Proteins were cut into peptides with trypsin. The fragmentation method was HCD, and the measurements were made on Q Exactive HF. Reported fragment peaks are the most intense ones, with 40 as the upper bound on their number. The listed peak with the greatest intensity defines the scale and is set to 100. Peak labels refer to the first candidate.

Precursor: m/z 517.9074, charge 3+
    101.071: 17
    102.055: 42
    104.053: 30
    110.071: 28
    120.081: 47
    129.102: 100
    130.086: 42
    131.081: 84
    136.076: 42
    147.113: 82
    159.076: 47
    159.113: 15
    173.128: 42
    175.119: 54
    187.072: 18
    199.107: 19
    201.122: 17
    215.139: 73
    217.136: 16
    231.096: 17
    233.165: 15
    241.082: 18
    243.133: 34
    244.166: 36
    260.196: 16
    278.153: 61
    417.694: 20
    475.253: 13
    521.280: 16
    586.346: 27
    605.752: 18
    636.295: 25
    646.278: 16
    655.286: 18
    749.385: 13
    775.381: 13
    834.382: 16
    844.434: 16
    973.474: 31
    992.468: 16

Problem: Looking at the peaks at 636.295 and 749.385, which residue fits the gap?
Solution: A residue mass of 113.084, that of leucine or isoleucine (L/I), matches the observed gap of 113.090.

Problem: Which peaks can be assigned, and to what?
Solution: 147.11 -> y1 +K, 278.15 -> y2 +M, 521.28 -> y4 +KD, 636.30 -> y5 +N[Deamidated], 749.39 -> y6 +I, 992.47 -> y8 +DQ, 655.29 -> y11++ +EGM, 243.13 -> b2 +IE, 129.10 -> y1-H2O, 130.09 -> y1-NH3, 215.14 -> a2, 101.07 -> immonium Q, 102.06 -> immonium E, 104.05 -> immonium M

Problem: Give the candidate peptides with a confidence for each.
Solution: IEEGMDQIN[Deamidated]KDMK (0.98)